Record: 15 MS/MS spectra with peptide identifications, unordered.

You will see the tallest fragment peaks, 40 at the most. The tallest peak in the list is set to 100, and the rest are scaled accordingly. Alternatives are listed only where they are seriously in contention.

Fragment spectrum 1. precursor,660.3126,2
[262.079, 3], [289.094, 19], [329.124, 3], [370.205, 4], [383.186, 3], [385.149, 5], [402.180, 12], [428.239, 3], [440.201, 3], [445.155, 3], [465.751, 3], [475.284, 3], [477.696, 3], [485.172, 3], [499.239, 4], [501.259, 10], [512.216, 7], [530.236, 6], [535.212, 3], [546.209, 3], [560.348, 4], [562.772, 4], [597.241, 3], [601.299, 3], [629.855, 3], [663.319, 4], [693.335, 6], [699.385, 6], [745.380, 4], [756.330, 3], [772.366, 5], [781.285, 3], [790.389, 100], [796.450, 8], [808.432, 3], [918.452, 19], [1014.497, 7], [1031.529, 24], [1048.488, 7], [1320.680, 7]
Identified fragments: y6 693.34 | y7 790.39 | y8 918.45 | y9 1031.53 | b2 289.09 | b3 402.18 | b4 530.24 | y7-H2O 772.37 | y9-NH3 1014.50 | b3-NH3 385.15 | QIQ internal 370.21
First choice: C[Carbamidomethyl]QIQPSGTLC[Carbamidomethyl]R
Reliability: 0.90
Formula: C52H90N18O18S2
Error: -1.2 ppm
Residues whose order the peaks leave open: C1-Q2, S6-R11

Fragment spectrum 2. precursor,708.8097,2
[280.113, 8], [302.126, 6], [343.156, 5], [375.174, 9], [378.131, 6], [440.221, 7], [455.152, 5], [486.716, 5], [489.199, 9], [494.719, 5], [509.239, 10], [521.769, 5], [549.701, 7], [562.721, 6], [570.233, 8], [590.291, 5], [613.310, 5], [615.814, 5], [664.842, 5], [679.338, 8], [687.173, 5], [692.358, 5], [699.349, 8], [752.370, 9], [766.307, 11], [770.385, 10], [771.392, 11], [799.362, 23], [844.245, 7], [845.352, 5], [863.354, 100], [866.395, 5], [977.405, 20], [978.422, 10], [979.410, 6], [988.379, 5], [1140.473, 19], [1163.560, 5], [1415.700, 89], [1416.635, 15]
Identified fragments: y6 766.31 | y7 863.35 | y8 977.41 | y8++ 489.20 | y9 1140.47 | b3 440.22 | y7-CH4SO 799.36 | y7-H2O 845.35
First choice: YLYNPDM[Oxidation]DNQK
Reliability: 0.90
Formula: C61H89N15O22S
Error: +1.5 ppm
Residues whose order the peaks leave open: Y1-L2, D6-K11

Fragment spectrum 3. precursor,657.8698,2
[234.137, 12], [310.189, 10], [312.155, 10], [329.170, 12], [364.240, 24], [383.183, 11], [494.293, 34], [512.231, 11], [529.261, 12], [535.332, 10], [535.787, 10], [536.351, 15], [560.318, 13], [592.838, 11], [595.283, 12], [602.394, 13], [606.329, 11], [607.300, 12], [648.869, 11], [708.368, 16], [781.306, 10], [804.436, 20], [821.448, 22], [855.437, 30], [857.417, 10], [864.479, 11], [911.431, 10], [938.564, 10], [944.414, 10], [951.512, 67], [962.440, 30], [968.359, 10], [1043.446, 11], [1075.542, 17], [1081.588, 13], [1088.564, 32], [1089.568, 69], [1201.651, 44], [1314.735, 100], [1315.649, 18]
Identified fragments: y4 494.29 | y7 864.48 | y8 951.51 | y9 1088.56 | y10 1201.65 | b3 364.24 | b7 821.45 | b9 1081.59 | y9-H2O++ 535.79 | b7-NH3 804.44 | parent-H2O++ 648.87 | parent 1314.74
First choice: ILHSIQEFISK
Reliability: 0.99
Formula: C61H99N15O17
Error: -7.1 ppm
Residues whose order the peaks leave open: I5-E7, F8-I9, S10-K11

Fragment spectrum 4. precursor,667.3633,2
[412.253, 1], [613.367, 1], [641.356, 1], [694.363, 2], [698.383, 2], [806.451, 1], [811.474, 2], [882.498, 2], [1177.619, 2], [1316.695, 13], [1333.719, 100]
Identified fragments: y7 806.45 | y10 1177.62 | b5 641.36 | b6 698.38 | b7 811.47 | b8 882.50 | a5 613.37 | parent 1333.72
First choice: REELIGIAYNR
Reliability: 0.90
Formula: C58H96N18O18
Error: -2.2 ppm
Residues whose order the peaks leave open: E2-L4, Y9-R11

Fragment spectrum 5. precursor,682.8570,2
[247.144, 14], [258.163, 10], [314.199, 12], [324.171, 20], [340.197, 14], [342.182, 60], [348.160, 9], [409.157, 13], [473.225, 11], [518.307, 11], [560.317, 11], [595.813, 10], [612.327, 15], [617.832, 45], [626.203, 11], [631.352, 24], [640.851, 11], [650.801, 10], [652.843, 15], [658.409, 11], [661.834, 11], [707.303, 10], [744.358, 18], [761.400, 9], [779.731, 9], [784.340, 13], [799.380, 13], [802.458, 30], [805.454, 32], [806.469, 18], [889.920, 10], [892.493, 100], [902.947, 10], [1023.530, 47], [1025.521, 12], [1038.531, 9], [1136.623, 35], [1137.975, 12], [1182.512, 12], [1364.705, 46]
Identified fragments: y7 805.45 | y8 892.49 | y9 1023.53 | y10 1136.62 | b3 342.18 | b4 473.23 | b3-H2O 324.17 | parent 1364.71
First choice: MPLMSFSPVSLR
Reliability: 0.90
Formula: C61H101N15O16S2
Error: +0.2 ppm
Residues whose order the peaks leave open: M1-P2, F6-R12

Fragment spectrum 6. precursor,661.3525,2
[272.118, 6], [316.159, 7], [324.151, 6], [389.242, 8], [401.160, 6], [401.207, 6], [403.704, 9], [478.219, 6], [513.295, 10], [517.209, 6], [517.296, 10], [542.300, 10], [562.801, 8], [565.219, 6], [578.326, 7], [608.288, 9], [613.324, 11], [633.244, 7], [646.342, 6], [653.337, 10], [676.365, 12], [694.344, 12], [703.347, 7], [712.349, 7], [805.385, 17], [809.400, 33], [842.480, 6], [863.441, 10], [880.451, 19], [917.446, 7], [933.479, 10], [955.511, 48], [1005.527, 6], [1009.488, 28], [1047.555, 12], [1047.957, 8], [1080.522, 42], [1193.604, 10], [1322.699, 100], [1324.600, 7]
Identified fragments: y3 389.24 | y4 517.30 | y5 646.34 | y6 809.40 | y7 880.45 | y8 1009.49 | y9 1080.52 | y10 1193.60 | b5 513.30 | b6 676.37 | b8 933.48
First choice: KLAEAYEQIEK
Reliability: 0.99
Formula: C59H96N14O20
Error: -1.6 ppm
Residues whose order the peaks leave open: I9-K11

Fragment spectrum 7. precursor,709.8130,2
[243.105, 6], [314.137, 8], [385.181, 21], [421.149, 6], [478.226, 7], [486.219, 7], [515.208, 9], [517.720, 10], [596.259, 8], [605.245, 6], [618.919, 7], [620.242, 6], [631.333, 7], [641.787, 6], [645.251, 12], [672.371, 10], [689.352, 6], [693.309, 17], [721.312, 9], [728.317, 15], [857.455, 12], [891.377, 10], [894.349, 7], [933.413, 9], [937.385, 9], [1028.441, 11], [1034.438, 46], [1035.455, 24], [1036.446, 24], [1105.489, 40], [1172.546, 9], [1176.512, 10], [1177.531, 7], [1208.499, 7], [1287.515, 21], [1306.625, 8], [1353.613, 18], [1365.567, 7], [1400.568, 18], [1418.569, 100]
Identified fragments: y6 721.31 | y8 937.39 | y9 1034.44 | y9++ 517.72 | y10 1105.49 | y11 1176.51 | b2 243.11 | b4 385.18 | PSEAEM internal 645.25
First choice: NQAAPSEAEMENK
Reliability: 0.90
Formula: C56H91N17O24S
Error: -2.1 ppm
Residues whose order the peaks leave open: N1-Q2, S6-E7, A8-K13

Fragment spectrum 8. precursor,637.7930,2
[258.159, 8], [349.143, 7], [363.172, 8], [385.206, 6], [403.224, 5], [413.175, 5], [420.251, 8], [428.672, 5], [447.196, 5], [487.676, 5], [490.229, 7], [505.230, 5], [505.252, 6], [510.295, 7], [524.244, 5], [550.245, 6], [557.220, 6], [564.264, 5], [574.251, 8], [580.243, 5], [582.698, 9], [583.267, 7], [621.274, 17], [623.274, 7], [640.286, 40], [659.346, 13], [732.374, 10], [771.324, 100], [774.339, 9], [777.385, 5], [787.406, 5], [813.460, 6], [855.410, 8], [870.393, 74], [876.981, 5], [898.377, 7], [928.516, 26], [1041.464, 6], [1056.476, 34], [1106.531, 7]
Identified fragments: y4 583.27 | y5 640.29 | y6 771.32 | y7 870.39 | y8 1056.48 | y9++ 564.26
First choice: FAWVMGMNYR
Reliability: 0.99
Formula: C59H83N15O13S2
Error: -1.7 ppm
Residues whose order the peaks leave open: M7-R10

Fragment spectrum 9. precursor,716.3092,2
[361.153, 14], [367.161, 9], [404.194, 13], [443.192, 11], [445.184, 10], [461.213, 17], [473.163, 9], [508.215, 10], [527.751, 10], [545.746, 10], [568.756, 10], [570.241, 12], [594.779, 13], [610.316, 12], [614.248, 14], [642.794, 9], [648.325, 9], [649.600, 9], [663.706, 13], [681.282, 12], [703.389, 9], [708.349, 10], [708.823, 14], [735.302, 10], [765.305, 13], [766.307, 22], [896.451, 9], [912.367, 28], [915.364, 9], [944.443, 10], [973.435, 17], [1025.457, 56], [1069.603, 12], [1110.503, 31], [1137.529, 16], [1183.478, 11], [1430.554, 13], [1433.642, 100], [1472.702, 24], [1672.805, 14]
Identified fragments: y3 404.19 | y6 765.31 | y7 912.37 | y8 1025.46
First choice: ENYLFNC[Carbamidomethyl]SC[Carbamidomethyl]PK
Reliability: 0.90
Formula: C61H90N16O20S2
Error: +5.6 ppm
Residues whose order the peaks leave open: E1-Y3, N6-S8, C9-K11

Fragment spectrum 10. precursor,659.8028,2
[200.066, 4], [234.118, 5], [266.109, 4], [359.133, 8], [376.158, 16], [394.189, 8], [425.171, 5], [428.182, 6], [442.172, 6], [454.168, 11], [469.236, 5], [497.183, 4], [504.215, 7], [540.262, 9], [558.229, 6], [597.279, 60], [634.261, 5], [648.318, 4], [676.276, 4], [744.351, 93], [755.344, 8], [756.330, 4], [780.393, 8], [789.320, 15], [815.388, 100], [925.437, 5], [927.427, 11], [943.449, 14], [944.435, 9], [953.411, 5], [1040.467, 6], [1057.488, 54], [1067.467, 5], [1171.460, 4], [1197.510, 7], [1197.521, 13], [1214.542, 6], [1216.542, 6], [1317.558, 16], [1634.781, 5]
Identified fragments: y4 540.26 | y5 597.28 | y6 744.35 | y7 815.39 | y8 943.45 | y9 1057.49 | b3 376.16 | b4 504.22 | y8-H2O 925.44 | y9-NH3 1040.47 | b3-NH3 359.13 | b5-NH3 558.23
First choice: NFNQAFGFMSR
Reliability: 0.99
Formula: C59H83N17O16S
Error: -1.1 ppm
Residues whose order the peaks leave open: N1-F2, F8-R11

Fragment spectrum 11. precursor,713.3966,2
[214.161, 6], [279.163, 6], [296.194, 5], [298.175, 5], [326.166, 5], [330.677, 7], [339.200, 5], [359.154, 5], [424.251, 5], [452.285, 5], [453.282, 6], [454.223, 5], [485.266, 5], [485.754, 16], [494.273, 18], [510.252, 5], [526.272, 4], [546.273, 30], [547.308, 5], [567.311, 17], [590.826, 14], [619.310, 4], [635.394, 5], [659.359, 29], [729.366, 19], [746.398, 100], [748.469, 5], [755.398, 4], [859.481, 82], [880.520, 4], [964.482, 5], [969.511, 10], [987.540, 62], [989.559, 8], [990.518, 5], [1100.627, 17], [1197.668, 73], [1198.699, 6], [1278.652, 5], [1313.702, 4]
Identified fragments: y4 546.27 | y5 659.36 | y6 746.40 | y7 859.48 | y8 987.54 | y8++ 494.27 | y9 1100.63 | y10 1197.67 | b3 326.17 | b5 567.31 | b8 880.52 | y6-NH3 729.37 | y8-H2O 969.51 | y8-H2O++ 485.27 | y8-NH3++ 485.75 | y10-NH3++ 590.83 | a3 298.18 | PIQL internal 452.29
First choice: LDPIQLSIFSHR
Reliability: 0.99
Formula: C65H104N18O18
Error: +0.7 ppm
Residues whose order the peaks leave open: L1-D2, F9-R12

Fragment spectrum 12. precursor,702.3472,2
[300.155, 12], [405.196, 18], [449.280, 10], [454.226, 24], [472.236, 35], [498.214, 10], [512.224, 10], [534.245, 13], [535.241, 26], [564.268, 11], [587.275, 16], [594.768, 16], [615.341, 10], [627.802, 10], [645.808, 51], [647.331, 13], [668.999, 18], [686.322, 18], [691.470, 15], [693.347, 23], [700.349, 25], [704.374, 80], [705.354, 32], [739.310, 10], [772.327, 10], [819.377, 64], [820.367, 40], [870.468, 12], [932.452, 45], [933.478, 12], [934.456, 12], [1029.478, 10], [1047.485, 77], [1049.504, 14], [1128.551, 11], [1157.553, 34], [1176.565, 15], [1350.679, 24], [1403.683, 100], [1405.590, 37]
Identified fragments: y3 405.20 | y4 534.25 | y5 647.33 | y7 819.38 | y8 932.45 | y9 1047.49 | y11++ 645.81 | b4 472.24 | b6 700.35 | b8 870.47 | b10 1128.55 | y6-H2O 686.32 | y9-H2O 1029.48 | y10-H2O 1157.55 | b4-H2O 454.23 | parent-H2O++ 693.35 | GLE internal 300.16
First choice: LDKDLDGLEEEK
Reliability: 0.99
Formula: C59H98N14O25
Error: -2.1 ppm
Residues whose order the peaks leave open: D2-K3, E11-K12

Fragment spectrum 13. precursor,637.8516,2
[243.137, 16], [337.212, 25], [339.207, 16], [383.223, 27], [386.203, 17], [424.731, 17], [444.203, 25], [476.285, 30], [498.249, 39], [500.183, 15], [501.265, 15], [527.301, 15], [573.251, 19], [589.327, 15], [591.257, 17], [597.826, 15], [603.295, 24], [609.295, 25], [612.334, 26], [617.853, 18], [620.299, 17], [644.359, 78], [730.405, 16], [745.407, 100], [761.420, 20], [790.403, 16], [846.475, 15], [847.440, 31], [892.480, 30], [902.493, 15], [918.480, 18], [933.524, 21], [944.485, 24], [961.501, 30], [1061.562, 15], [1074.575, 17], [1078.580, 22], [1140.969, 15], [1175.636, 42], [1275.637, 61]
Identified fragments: y6 644.36 | y7 745.41 | y8 892.48 | y10 1078.58 | y11 1175.64 | b4 383.22 | y10-NH3 1061.56
First choice: VPSVFTPAIDTK
Reliability: 0.90
Formula: C59H95N13O18
Error: -2.5 ppm
Residues whose order the peaks leave open: S3-V4, P7-K12

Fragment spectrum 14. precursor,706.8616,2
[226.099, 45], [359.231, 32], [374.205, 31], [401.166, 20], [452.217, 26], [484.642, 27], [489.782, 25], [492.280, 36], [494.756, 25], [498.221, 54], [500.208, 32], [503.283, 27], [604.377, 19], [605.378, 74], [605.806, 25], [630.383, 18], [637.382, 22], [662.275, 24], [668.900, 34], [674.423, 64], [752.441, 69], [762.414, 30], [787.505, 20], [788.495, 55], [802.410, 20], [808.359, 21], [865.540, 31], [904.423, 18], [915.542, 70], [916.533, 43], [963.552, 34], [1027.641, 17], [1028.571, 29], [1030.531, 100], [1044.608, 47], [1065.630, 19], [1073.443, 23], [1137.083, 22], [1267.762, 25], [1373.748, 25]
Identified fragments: y5 605.38 | y6 752.44 | y8 1030.53 | b5 498.22 | b7 808.36 | b8-NH3 904.42
First choice: [Gln->pyro-Glu]-QSALDYFLFAVR
Reliability: 0.90
Formula: C68H97N15O18
Error: -3.5 ppm
Residues whose order the peaks leave open: Q1-L4, L8-R12

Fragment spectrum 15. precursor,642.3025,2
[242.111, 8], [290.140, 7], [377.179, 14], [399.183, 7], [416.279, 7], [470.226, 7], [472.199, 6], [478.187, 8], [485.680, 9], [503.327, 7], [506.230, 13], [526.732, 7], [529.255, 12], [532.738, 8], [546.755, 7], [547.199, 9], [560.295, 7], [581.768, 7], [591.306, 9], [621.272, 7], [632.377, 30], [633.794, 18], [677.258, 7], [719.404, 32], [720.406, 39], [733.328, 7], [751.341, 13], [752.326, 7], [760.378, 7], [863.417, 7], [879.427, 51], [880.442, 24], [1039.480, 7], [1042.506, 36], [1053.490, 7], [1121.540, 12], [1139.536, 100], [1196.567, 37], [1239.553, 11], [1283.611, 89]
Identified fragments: y4 503.33 | y5 632.38 | y6 719.40 | y7 879.43 | y8 1042.51 | y9 1139.54 | y10 1196.57 | b3 242.11 | y9-H2O 1121.54 | b5-H2O 547.20 | parent-NH3++ 633.79
First choice: SGPYC[Carbamidomethyl]SESIRK
Reliability: 0.99
Formula: C53H86N16O19S
Error: -5.6 ppm
Residues whose order the peaks leave open: S8-K11

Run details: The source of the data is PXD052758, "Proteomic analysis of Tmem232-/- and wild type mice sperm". The specimen is from Mus musculus. The protease here was trypsin. The instrument in this experiment was timsTOF Pro. The software merged each recognised isotope cluster into one peak at charge 1.